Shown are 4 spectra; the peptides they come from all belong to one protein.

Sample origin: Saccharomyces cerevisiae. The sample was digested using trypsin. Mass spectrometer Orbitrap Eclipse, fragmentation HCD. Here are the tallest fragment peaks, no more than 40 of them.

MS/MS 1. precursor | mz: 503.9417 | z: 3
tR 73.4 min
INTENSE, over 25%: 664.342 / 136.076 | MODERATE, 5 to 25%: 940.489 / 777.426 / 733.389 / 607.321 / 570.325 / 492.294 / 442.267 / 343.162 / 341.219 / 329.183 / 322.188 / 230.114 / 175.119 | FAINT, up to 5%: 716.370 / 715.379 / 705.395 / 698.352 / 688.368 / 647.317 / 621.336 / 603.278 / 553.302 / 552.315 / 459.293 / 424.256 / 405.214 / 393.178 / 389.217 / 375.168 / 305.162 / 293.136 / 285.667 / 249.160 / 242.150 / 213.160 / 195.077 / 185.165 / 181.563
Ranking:
* TQVLQYLGDK[Acetyl]FR [99%]
Ion assignments: y1 175.119; y2 322.188; y3 492.294; y4 607.321; y5 664.342; y6 777.426; y6^2 389.217; y7 940.489; b2 230.114; b3 329.183; b4 442.267; b5 570.325; b6 733.389; y2-NH3 305.162; y5-NH3 647.317; b4-H2O 424.256; b5-H2O 552.315; b5-NH3 553.302; b6-H2O 715.379; a6 705.395; int(VL-CO) 185.165; int(VL) 213.160; int(LQ) 242.150; int(QVL) 341.219; int(GDK[Acetyl]) 343.162; int(LQY) 405.214; imm. Y 136.076

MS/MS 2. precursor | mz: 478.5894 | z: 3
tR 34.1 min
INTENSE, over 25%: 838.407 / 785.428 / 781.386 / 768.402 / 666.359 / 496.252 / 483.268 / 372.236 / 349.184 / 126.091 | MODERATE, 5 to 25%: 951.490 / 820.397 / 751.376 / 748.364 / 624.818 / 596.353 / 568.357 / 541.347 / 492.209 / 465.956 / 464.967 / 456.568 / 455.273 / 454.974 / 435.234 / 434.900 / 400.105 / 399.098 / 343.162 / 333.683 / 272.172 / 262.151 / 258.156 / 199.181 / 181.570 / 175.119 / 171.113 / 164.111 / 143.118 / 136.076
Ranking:
* RTPQIGDK[Acetyl]FSSR [99%]
Ion assignments: y1 175.119; y2 262.151; y3 349.184; y4 496.252; y5 666.359; y5^2 333.683; y6 781.386; y7 838.407; y8 951.490; b2 258.156; b4 483.268; b5 596.353; b7 768.402; y7-H2O 820.397; b7-NH3 751.376; a4 455.273; a5 568.357; int(IG) 171.113; int(GDK[Acetyl]) 343.162; imm. K(ac)-NH3 126.091; imm. K(ac) 143.118

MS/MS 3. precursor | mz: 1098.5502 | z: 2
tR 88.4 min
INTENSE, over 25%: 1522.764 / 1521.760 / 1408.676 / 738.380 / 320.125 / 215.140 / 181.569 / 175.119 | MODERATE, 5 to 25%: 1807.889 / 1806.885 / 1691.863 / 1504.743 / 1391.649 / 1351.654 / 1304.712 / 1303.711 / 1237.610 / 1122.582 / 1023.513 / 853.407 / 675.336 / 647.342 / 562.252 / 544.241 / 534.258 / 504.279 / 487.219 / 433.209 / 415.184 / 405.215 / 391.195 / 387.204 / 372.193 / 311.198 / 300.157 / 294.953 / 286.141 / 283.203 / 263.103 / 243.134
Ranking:
* EIFDGIIGNDVK[Acetyl]DSFLTDR [99%]
Ion assignments: y1 175.119; y3 391.195; y4 504.279; y6 738.380; y7 853.407; y8 1023.513; y9 1122.582; y10 1237.610; y11 1351.654; y12 1408.676; y13 1521.760; y15 1691.863; y16 1806.885; b2 243.134; b5 562.252; b6 675.336; y12-NH3 1391.649; y13-NH3 1504.743; b3-H2O 372.193; b4-H2O 487.219; b5-H2O 544.241; a2 215.140; a5 534.258; a6 647.342; int(FD) 263.103; int(K[Acetyl]D) 286.141; int(FDG) 320.125; int(IFDG) 433.209; y13 iso1 1522.764; y16 iso1 1807.889

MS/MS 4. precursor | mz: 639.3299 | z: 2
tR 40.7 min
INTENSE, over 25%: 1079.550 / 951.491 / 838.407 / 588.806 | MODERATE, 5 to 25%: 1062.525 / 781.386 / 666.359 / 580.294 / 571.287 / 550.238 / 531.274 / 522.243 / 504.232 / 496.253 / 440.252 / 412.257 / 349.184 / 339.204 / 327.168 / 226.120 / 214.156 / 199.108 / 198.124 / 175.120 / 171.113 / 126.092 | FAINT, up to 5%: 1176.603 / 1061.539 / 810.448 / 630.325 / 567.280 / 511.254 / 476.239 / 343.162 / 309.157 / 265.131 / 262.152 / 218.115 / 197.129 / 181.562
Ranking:
* TPQIGDK[Acetyl]FSSR [99%]
Ion assignments: y1 175.120; y2 262.152; y3 349.184; y4 496.253; y5 666.359; y6 781.386; y7 838.407; y8 951.491; y9 1079.550; y10 1176.603; y10^2 588.806; b2 199.108; b3 327.168; b4 440.252; y9-H2O 1061.539; y9-NH3 1062.525; y9-H2O^2 531.274; y10-NH3^2 580.294; b3-H2O 309.157; a2 171.113; a4 412.257; precursor-H2O^2 630.325; int(PQ-CO) 198.124; int(PQ) 226.120; int(PQI) 339.204; int(GDK[Acetyl]) 343.162; int(PQIGD) 511.254; imm. K(ac)-NH3 126.092

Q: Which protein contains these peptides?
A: DNA-directed RNA polymerase I subunit RPA135 (RPA135, P22138).

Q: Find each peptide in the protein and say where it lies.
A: EIFDGIIGNDVKDSFLTDR (287-305), TQVLQYLGDKFR (324-335), RTPQIGDKFSSR (909-920), TPQIGDKFSSR (910-920).

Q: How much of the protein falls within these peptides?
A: Of 1203 residues, they cover 43 (4%).